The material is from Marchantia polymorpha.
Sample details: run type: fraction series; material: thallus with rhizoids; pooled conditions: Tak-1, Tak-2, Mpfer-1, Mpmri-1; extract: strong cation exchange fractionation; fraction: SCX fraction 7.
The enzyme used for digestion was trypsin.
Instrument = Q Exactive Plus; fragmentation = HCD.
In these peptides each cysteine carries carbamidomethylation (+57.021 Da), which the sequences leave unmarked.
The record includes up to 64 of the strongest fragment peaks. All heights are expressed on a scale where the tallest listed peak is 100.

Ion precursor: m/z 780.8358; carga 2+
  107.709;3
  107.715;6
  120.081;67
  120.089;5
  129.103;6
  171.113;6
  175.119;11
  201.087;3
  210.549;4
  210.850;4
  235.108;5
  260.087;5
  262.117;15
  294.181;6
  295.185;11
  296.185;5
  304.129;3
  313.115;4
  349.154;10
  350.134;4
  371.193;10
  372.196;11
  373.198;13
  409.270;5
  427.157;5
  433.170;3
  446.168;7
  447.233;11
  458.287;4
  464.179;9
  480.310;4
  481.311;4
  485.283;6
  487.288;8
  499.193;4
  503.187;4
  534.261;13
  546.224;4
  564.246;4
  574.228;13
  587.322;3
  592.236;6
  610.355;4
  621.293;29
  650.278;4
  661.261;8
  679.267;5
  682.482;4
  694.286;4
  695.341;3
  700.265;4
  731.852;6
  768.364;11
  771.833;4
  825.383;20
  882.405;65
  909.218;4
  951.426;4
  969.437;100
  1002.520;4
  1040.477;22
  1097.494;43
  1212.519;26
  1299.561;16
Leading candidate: GGFSDGASGGFSSGSGAR
Estimated probability: 99%
Modified residues: none
Elemental formula: C63H93N21O26
Theoretical neutral mass: 1559.6601 Da
Precursor error: -1.9 ppm
Matched intensity: 76%
Bonds covered: 12 of 17
Order taken from the database: G1-F3, G14-A17
Fragment annotation:
| m/z | ion |
|---|---|
| 120.081 | Imm-F |
| 175.119 | y1+ |
| 235.108 | int(FS) |
| 260.087 | int(SDG) |
| 262.117 | b3+ |
| 349.154 | b4+ |
| 350.134 | int(FSD) |
| 372.196 | y4-H2O+ |
| 446.168 | b5-H2O+ |
| 447.233 | y5+ |
| 464.179 | b5+ |
| 503.187 | b6-H2O+ |
| 534.261 | y6+ |
| 574.228 | b7-H2O+ |
| 592.236 | b7+ |
| 621.293 | y7+ |
| 650.278 | y15++ |
| 661.261 | b8-H2O+ |
| 679.267 | b8+ |
| 768.364 | y8+ |
| 771.833 | precursor-H2O++ |
| 825.383 | y9+ |
| 882.405 | y10+ |
| 951.426 | y11-H2O+ |
| 969.437 | y11+ |
| 1040.477 | y12+ |
| 1097.494 | y13+ |
| 1212.519 | y14+ |
| 1299.561 | y15+ |